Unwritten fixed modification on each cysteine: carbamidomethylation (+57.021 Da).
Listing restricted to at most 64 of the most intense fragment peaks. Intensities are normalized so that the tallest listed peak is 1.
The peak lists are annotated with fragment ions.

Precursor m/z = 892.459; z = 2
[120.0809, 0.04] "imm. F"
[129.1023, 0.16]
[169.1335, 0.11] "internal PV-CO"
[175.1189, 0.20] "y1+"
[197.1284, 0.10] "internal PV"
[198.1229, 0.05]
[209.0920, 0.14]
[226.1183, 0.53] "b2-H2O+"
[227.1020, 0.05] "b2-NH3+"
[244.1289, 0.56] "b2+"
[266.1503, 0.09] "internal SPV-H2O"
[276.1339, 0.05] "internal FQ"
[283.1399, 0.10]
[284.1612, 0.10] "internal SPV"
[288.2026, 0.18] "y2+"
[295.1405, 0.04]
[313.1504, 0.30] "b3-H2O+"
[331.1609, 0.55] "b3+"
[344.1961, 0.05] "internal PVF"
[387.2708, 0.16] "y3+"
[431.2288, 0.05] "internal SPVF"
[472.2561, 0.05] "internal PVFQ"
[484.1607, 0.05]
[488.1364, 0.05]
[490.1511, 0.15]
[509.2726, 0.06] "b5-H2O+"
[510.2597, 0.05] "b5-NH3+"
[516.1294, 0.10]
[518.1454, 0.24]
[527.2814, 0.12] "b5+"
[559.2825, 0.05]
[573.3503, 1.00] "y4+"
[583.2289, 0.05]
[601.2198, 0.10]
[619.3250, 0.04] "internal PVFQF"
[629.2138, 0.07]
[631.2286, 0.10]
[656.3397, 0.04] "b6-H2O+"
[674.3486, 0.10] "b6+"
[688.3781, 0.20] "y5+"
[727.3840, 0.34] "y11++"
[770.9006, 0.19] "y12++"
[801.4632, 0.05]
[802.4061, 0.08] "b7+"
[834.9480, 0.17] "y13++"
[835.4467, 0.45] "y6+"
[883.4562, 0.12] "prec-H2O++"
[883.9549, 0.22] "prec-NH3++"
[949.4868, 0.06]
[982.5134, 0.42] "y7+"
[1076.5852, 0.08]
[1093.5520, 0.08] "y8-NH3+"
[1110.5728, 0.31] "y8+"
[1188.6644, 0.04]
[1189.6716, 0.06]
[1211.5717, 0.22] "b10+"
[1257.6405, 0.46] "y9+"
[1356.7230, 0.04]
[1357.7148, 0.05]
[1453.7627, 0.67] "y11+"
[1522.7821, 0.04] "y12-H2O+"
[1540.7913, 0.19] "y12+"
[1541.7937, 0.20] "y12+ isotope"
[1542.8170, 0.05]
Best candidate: DKSPVFQFFDWVLR (secure)
Formula: C87H122N20O21
Calculated mass: 1782.9093 Da
Species: Homo sapiens
Measured neutral mass: 1782.903 Da
Residues whose order the peaks leave open: P4-V5

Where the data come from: This sample is of Homo sapiens origin. Protease for the digest: trypsin. Tandem mass spectra were obtained by HCD.